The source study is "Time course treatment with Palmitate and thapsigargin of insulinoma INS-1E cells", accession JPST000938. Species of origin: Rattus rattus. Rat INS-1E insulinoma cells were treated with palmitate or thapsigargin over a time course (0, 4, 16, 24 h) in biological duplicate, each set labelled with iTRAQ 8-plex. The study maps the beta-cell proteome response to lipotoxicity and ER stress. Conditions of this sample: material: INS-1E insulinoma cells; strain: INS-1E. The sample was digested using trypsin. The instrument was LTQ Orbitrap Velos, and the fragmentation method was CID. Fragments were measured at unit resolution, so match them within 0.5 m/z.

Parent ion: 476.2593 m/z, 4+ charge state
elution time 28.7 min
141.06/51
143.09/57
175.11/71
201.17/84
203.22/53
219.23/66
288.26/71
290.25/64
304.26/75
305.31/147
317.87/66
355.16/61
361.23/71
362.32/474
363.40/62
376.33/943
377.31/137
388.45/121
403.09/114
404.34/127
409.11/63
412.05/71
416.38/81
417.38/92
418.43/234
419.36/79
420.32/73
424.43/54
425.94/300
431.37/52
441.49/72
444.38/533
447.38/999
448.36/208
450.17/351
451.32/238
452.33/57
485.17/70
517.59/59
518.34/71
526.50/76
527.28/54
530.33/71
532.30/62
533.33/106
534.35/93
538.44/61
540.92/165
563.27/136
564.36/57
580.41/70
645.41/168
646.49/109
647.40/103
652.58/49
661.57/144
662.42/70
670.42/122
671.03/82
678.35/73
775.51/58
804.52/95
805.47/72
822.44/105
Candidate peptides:
1. (+304.21)-LK(+304.21)TEGSDLC(+57.02)DR | very high, 99%
Mods: an iTRAQ 8-plex tag on the N-terminus, an iTRAQ 8-plex tag on K2 and carbamidomethylation on C9 | Theoretical neutral mass: 1901.0138 Da | Precursor error: -3.0 ppm | Matched intensity: 21% | Backbone bonds with an ion: 8 of 10 | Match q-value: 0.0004 | Protein: Dolichyl-diphosphooligosaccharide--protein glycosyltransferase subunit 1 (Rpn1, P07153) | Protein positions: 535-545 | Measured neutral mass: 1901.008 Da
Peak assignments:
- y_3, 450.17
- b_2++, 425.94
- b_1, 418.43
- b_4++, 540.92
- b_7-H2O++, 661.57
- y_4, 563.27
- b_7++, 670.42
- y_7, 822.44
- b_1 13C, 419.36
- y_5, 678.35
- y_1, 175.11
- y_2, 290.25
- y_4 13C, 564.36